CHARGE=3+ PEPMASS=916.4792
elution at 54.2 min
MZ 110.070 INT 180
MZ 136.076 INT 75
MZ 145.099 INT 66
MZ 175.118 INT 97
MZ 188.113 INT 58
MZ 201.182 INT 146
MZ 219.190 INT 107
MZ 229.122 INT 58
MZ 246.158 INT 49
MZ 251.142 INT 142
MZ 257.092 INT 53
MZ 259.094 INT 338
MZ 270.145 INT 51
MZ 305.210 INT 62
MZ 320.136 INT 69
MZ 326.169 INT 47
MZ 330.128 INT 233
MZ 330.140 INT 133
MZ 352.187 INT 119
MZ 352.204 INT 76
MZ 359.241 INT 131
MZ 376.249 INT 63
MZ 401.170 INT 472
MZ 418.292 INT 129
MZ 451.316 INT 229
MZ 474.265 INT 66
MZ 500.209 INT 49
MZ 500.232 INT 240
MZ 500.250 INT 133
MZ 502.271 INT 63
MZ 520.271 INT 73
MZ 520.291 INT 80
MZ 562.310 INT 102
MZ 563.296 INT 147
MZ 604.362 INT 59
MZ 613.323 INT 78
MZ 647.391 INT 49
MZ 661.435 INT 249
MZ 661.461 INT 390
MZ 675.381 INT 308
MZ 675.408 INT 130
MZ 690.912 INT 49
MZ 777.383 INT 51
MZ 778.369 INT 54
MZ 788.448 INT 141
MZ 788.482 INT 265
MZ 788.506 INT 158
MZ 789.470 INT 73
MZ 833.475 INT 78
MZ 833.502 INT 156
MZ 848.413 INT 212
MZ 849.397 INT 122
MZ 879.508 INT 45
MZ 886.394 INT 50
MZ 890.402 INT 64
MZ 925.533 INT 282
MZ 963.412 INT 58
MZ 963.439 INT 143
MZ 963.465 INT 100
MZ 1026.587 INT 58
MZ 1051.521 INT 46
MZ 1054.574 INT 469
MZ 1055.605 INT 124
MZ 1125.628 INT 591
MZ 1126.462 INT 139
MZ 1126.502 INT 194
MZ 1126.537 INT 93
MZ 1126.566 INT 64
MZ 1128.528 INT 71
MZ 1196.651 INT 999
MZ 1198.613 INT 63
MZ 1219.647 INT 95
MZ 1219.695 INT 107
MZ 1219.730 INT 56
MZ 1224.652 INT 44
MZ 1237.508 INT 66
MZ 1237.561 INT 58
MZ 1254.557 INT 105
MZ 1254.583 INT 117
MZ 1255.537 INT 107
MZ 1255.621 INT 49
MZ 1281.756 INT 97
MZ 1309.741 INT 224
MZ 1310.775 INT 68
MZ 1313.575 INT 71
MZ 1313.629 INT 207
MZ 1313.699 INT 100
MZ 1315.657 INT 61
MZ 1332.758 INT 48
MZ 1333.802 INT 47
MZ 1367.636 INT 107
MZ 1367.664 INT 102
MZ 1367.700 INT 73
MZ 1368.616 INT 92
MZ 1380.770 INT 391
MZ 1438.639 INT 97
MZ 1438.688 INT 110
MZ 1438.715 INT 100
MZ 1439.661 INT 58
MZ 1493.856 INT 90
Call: (itraq8)-AGELIHEAAIALQYDASSEDIAR
Assignment confidence: very strong
Modified residues: an iTRAQ 8-plex tag on the N-terminus
Formula: C112[13C]7H191N32[15N]O41
Calculated monoisotopic mass: 2746.4080 Da
Error: +2.8 ppm
Intensity explained: 40%
Bond coverage: 19 of 22
Order not fixed by the main ion series: G2-E3, S17-E19
Labelled peaks: 110.070 imm(H), 136.076 imm(Y), 175.118 y1, 229.122 y4-NH3++, 246.158 y2, 305.210 tag ion, 359.241 y3, 376.249 b1, 474.265 y4, 562.310 b3, 675.408 b4, 777.383 y7, 788.482 b5, 848.413 y8, 925.533 b6, 963.439 y9, 1026.587 a7, 1054.574 b7, 1125.628 b8, 1126.502 y10, 1196.651 b9, 1237.508 y11-NH3, 1254.557 y11, 1309.741 b10, 1367.636 y12, 1380.770 b11, 1438.688 y13, 1493.856 b12

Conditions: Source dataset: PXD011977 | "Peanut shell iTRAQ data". Species: Arachis hypogaea. Sample details: run type: fraction series; material: shell; extract: high-pH reversed-phase peptide fraction; itraq channels: mixed treatment conditions. Peptides were produced with trypsin as the protease. The data come from TripleTOF 5600.